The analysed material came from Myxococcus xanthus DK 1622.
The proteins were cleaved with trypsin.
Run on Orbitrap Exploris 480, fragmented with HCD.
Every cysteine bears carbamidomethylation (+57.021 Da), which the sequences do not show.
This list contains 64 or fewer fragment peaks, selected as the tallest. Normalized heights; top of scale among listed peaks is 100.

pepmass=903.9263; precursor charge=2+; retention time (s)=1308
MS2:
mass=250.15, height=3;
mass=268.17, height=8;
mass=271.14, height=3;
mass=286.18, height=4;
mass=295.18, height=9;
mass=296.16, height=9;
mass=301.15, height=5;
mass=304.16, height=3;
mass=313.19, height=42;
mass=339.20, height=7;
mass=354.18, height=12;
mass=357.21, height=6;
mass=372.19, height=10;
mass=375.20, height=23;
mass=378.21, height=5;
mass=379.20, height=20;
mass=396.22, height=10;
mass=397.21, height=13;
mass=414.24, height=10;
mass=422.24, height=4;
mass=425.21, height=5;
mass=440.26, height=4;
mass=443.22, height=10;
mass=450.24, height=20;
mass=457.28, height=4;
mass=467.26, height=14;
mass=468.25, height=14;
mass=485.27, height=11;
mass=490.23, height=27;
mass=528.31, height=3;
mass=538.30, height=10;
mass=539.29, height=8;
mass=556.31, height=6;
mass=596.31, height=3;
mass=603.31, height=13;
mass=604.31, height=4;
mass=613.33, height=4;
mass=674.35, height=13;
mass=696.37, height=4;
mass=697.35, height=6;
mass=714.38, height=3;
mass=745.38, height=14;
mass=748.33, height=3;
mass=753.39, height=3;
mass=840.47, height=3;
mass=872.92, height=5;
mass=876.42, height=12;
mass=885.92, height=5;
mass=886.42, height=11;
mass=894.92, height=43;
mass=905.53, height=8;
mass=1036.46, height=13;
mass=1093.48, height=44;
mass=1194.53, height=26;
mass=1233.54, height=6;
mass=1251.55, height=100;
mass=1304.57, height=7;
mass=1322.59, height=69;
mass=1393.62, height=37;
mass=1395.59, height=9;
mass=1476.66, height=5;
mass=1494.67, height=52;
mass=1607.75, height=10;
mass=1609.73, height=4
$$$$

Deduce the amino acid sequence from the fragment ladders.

The neutral mass is 1805.838 Da for the 2+ precursor at m/z 903.9263.

The y series is read from the C-terminus and starts from water plus a proton (19.018):
y2 304.16: +285.14 = a gap (could be E + R, or V + W, in either order)
y3 375.20: +71.04 = A
y4 490.23: +115.03 = D
y5 603.31: +113.08 = L/I
y6 674.35: +71.04 = A
y7 745.38: +71.03 = A
y8 876.42: +131.04 = M
y9 1036.46: +160.04 = C(+57.02)
y10 1093.48: +57.02 = G
y11 1194.53: +101.05 = T
y12 1251.55: +57.02 = G
y13 1322.59: +71.04 = A
y14 1393.62: +71.03 = A
y15 1494.67: +101.05 = T
y16 1607.75: +113.08 = L/I
Subtract the last y ion from the whole peptide (MH+): 199.10 = a gap (could be A + Q, in either order)

The b series is read from the N-terminus and starts from a proton (1.007):
b? 313.19: +312.18 = a gap consistent with R + R
b? 414.24: +101.05 = T
b? 485.27: +71.03 = A
b? 556.31: +71.04 = A
b? 613.33: +57.02 = G
b? 714.38: +101.05 = T

The steps fix [199.10]LTAAGTGCMAALDA[285.14], where a mass stands for residues that they leave open. Leu and Ile weigh the same, so both are written L.

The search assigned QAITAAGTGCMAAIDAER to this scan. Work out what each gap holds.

The gap of 199.10 is QA, calculated 199.096.
The gap of 285.14 is ER, calculated 285.144.
Peptide mass: 1805.840 Da (calculated).

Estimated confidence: 99%
Interpreted peaks: 304.16 y2 | 375.20 y3 | 490.23 y4 | 603.31 y5 | 674.35 y6 | 745.38 y7 | 876.42 y8 | 1036.46 y9 | 1093.48 y10 | 1194.53 y11 | 1251.55 y12 | 1322.59 y13 | 1393.62 y14 | 1494.67 y15 | 1607.75 y16 | 313.19 b3 | 414.24 b4 | 485.27 b5 | 556.31 b6 | 613.33 b7 | 714.38 b8 | 1233.54 y12-H2O | 1304.57 y13-H2O | 1476.66 y15-H2O | 295.18 b3-H2O | 296.16 b3-NH3 | 396.22 b4-H2O | 397.21 b4-NH3 | 467.26 b5-H2O | 468.25 b5-NH3 | 538.30 b6-H2O | 539.29 b6-NH3 | 596.31 b7-NH3 | 696.37 b8-H2O | 697.35 b8-NH3 | 753.39 b9-H2O | 457.28 a5 | 528.31 a6 | 894.92 precursor-H2O++ | 268.17 internal AIT-H2O | 286.18 internal AIT | 301.15 internal TAAG | 357.21 internal AITA